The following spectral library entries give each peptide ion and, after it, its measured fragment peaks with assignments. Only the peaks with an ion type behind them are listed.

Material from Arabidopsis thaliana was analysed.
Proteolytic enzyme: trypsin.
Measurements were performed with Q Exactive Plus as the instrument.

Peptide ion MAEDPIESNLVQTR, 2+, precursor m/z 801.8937
175.090 36 a2
175.119 15 y1
183.149 20 int(PI-CO)
201.087 8 int(AE)
203.085 40 b2
211.144 10 int(PI)
245.078 8 int(ED)
276.166 9 y2
316.114 13 int(AED)
332.126 17 b3
340.185 8 int(PIE)
404.224 18 y3
447.155 27 b4
503.292 14 y4
544.211 5 b5
578.822 22 y10^2
616.376 9 y5
657.284 5 b6
730.421 14 y6
817.452 46 y7
928.480 5 y8-H2O
946.494 56 y8
1059.567 19 y9
1139.609 6 y10-NH3
1156.631 100 y10
1271.668 21 y11
1400.708 12 y12
1471.744 5 y13
Confidence: 99%

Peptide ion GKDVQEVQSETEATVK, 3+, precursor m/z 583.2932
129.102 100 y1-H2O
130.086 25 y1-NH3
147.113 50 y1
186.123 9 b2
201.124 34 y4-NH3^2
283.142 10 b3-H2O
400.216 11 b4
418.269 9 y4
487.748 12 y9-H2O^2
511.252 13 b5-NH3
639.312 11 b6-H2O
648.358 34 y6
657.322 42 b6
756.390 29 b7
864.423 39 y8
975.469 19 y9-NH3
992.498 16 y9
Confidence: 99%